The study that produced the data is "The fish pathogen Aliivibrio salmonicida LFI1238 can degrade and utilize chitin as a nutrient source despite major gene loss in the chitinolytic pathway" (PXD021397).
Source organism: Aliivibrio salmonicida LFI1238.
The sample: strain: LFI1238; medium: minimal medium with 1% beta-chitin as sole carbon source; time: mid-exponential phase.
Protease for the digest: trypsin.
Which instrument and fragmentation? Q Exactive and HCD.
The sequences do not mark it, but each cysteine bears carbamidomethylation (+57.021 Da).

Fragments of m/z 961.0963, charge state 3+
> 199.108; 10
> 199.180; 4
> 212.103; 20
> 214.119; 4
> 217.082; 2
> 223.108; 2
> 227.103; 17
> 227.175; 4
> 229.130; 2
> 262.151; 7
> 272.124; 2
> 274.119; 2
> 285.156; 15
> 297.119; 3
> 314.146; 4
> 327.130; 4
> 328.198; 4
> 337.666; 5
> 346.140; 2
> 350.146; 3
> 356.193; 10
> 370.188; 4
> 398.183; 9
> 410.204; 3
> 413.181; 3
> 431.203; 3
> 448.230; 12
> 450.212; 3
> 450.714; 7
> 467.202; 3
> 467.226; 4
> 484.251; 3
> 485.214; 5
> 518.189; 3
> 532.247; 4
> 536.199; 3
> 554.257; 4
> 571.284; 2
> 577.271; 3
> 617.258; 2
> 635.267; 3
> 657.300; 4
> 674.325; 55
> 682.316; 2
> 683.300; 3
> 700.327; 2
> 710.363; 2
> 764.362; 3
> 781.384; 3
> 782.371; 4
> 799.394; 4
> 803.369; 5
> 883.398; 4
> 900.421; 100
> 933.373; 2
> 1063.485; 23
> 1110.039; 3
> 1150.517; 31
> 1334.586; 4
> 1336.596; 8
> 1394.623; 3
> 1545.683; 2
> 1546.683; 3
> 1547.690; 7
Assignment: GLNAQSEVGDFTDPNWSYPEPEWSR (confident)
Calculated monoisotopic mass: 2880.2627 Da | Error: +1.5 ppm | Share of listed intensity explained: 87% | Bond coverage: 16 of 24 | Source protein: TonB-dependent iron-siderophore receptor (VSAL_I0137, B6EP95) | Order taken from the database: G1-N3, G9-D13, P14-N15, S24-R25
Fragment assignments: 262.151 y(2), 448.230 y(3), 577.271 y(4), 674.325 y(5), 337.666 y(5)^2, 803.369 y(6), 900.421 y(7), 450.714 y(7)^2, 1063.485 y(8), 532.247 y(8)^2, 1150.517 y(9), 1336.596 y(10), 1547.690 y(12), 285.156 b(3), 356.193 b(4), 484.251 b(5), 571.284 b(6), 700.327 b(7), 799.394 b(8), 1334.586 b(13), 1545.683 b(15), 431.203 y(3)-NH3, 657.300 y(5)-NH3, 883.398 y(7)-NH3, 467.226 b(5)-NH3, 554.257 b(6)-NH3, 682.316 b(7)-H2O, 683.300 b(7)-NH3, 781.384 b(8)-H2O, 782.371 b(8)-NH3, 328.198 a(4), 199.108 internal PE-CO, 212.103 internal PN, 217.082 internal SE, 227.103 internal PE, 272.124 internal VGD, 274.119 internal WS, 314.146 internal NAQ, 327.130 internal DPN, 398.183 internal PNW, 413.181 internal PEW, 485.214 internal PNWS, 1546.683 b(15) iso1